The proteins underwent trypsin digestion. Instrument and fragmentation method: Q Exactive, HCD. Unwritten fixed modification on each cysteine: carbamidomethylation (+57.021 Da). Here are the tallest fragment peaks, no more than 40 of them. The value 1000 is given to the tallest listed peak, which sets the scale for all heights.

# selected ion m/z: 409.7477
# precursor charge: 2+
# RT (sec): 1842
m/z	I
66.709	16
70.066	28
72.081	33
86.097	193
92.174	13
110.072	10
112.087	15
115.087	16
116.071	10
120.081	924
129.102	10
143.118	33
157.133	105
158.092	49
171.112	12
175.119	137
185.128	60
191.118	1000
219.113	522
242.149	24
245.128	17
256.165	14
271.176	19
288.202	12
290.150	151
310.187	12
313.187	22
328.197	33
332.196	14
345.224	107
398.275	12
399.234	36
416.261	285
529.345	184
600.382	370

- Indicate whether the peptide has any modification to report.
  No modifications to list.

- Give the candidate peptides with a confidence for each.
  AFALAGLR
Probability correct: 0.99
Runners-up: none

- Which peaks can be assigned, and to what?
  191.118 (a2) | 120.081 (F immonium) | 219.113 (b2) | 600.382 (y6) | 416.261 (y4) | 86.097 (L/I immonium) | 529.345 (y5) | 290.150 (b3) | 175.119 (y1) | 345.224 (y3) | 157.133 (int(AL-CO)) | 185.128 (int(AL)) | 158.092 (y1-NH3) | 399.234 (y4-NH3) | 143.118 (int(GL-CO)) | 328.197 (y3-NH3) | 242.149 (int(LAG)) | 313.187 (int(ALAG)) | 271.176 (y2-NH3) | 112.087 (R-NH3 immonium) | 332.196 (int(FAL)) | 256.165 (int(ALA)) | 171.112 (int(GL)) | 288.202 (y2)